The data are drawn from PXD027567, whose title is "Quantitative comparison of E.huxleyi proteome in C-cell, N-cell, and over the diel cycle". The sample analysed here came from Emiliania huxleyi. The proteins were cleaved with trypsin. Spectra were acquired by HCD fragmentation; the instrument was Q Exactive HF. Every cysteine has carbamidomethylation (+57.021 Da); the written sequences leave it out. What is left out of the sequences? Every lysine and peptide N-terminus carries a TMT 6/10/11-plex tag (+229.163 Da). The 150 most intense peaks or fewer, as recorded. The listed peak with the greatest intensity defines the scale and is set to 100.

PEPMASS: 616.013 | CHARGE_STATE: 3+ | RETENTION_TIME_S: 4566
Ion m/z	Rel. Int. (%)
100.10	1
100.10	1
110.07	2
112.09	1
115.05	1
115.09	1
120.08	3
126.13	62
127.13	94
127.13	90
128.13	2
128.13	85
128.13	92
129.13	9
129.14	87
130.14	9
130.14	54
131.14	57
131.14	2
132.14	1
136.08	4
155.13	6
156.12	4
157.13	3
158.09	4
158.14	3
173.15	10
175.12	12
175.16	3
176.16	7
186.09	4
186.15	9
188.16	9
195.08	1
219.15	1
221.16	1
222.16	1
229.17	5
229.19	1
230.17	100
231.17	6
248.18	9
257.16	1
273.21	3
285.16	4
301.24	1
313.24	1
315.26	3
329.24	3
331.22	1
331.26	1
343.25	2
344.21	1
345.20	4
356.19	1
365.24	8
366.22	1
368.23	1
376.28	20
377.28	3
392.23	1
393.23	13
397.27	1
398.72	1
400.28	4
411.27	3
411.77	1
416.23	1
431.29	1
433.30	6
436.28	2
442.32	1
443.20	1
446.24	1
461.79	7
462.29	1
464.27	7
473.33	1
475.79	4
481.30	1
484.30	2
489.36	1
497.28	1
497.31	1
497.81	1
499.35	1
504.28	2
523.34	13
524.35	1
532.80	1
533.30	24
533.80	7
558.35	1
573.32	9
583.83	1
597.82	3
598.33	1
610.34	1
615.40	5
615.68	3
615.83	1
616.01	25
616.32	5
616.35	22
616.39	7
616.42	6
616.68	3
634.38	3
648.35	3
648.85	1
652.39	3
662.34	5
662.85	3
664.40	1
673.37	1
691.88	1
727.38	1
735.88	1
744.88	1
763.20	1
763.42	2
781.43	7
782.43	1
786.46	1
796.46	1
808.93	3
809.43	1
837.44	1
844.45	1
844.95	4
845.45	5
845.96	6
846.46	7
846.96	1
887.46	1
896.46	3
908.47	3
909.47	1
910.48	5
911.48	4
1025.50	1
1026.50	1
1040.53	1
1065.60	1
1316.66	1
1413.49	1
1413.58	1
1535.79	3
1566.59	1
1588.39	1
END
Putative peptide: YAKEDEEFK
Conf.: very strong, 99%
Bond coverage: 8 of 8
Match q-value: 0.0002
Measured neutral mass: 1845.017 Da
Stretches of unproven order: none
Interpreted peaks: 120.08 -> immonium F, 126.13 -> reporter, 127.13 -> reporter, 127.13 -> reporter, 128.13 -> reporter, 128.13 -> reporter, 128.13 -> reporter, 129.13 -> reporter, 129.14 -> reporter, 130.14 -> reporter, 130.14 -> reporter, 131.14 -> reporter, 131.14 -> reporter, 132.14 -> reporter isotope, 136.08 -> immonium Y, 230.17 -> whole tag, 231.17 -> whole tag isotope, 365.24 -> a1, 376.28 -> y1, 377.28 -> y1 isotope, 393.23 -> b1, 411.27 -> b3++, 411.77 -> b3++ isotope, 436.28 -> a2, 464.27 -> b2, 475.79 -> b4++, 523.34 -> y2, 524.35 -> y2 isotope, 533.30 -> b5++, 533.80 -> b5++ isotope, 558.35 -> AKE internal, 597.82 -> b6++, 598.33 -> b6++ isotope, 616.01 -> p+++, 616.35 -> p+++ isotope, 616.68 -> p+++ 2nd isotope, 634.38 -> y3-H2O, 652.39 -> y3, 662.34 -> b7++, 662.85 -> b7++ isotope, 673.37 -> AKED internal, 691.88 -> y7++, 735.88 -> b8++, 763.42 -> y4-H2O, 781.43 -> y4, 782.43 -> y4 isotope, 896.46 -> y5, 1025.50 -> y6, 1026.50 -> y6 isotope, 1065.60 -> b5